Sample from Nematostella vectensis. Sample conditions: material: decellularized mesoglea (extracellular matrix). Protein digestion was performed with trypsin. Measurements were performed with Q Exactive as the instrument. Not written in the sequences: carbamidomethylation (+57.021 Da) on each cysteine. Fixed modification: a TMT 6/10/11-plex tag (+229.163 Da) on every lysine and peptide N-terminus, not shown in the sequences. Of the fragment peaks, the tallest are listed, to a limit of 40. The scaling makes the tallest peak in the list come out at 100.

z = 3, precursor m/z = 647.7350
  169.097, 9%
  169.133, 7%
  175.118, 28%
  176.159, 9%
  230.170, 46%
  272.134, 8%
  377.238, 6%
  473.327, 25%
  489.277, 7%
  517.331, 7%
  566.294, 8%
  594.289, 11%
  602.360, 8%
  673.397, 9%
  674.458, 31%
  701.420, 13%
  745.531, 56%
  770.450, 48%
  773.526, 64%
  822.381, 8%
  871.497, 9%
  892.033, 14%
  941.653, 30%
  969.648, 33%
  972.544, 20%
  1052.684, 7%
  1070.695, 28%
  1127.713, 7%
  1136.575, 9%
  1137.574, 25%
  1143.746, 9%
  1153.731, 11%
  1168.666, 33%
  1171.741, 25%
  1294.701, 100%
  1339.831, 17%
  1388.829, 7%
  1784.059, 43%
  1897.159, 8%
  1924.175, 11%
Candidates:
#1 SKVPVTTPALTVNR (0.99)
Chemical formula: C81[13C]8H155N21[15N]2O24
Calculated monoisotopic mass: 1940.1824 Da
Error: +0.4 ppm
Cleavages seen: 9 of 13
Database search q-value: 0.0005
Neutral mass: 1940.183 Da
Ion assignments:
internal PA: 169.097
y1: 175.118
cleaved tag: 230.170
y2-NH3: 272.134
y4: 489.277
y5: 602.360
y6: 673.397
b2: 674.458
a3: 745.531
y7: 770.450
b3: 773.526
y8: 871.497
a5: 941.653
b5: 969.648
y9: 972.544
b6-H2O: 1052.684
b6: 1070.695
a7: 1143.746
b7-H2O: 1153.731
y11: 1168.666
b7: 1171.741
b9: 1339.831